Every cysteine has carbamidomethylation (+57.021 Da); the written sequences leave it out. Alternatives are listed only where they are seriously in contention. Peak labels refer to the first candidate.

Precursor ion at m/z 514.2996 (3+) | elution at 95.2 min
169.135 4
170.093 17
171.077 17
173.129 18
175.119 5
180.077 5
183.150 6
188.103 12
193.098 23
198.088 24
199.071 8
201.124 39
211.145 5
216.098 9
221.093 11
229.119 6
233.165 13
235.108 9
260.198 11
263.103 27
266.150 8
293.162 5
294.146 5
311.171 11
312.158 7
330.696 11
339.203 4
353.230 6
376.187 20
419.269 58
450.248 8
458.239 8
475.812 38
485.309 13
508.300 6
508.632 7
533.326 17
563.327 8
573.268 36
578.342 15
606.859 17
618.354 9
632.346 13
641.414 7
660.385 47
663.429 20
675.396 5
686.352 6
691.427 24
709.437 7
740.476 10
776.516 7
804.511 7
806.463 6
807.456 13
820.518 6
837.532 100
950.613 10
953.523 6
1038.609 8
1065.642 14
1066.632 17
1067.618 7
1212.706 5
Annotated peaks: {"y2": 260.198, "y5": 485.309, "y6": 641.414, "y7": 740.476, "y8": 837.532, "y8²⁺": 419.269, "y9": 950.613, "y9²⁺": 475.812, "y10": 1065.642, "y10²⁺": 533.326, "y11": 1212.706, "y11²⁺": 606.859, "b2": 216.098, "b2-H2O": 198.088, "b2-NH3": 199.071, "b3-H2O": 311.171, "b3-NH3": 312.158, "b4-H2O": 458.239, "b5-H2O": 573.268, "b6-H2O": 686.352, "b12-H2O²⁺": 632.346, "a2": 188.103, "precursor-H2O³⁺": 508.300, "internal SL-CO": 173.129, "internal LP-CO": 183.150, "internal SL": 201.124, "internal LP": 211.145, "internal DL": 229.119, "internal FD-CO": 235.108, "internal FD": 263.103, "internal PGAI": 339.203, "internal PVR": 353.230, "internal LFD": 376.187, "internal PVRPGA": 578.342, "precursor-H2O³⁺ iso1": 508.632}
Proposed peptide: QSLFDLPVRPGAIK
Estimated probability: 99%
Other contenders: none in contention
Modifications: none; Chemical formula: C71H117N19O19; Calculated monoisotopic mass: 1539.8773 Da; Precursor mass error: -0.2 ppm; Share of listed intensity explained: 65%; Bond coverage: 9 of 13; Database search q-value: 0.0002; Measured neutral mass: 1539.877 Da

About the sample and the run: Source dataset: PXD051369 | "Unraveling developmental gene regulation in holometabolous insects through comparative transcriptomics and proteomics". Source organism: Bombyx mori. Sample details: material: whole animal; time: egg, freshly laid (white); stage: egg. The peptides come from proteins digested with trypsin. Precursors were fragmented using HCD; instrument: Orbitrap Exploris 480.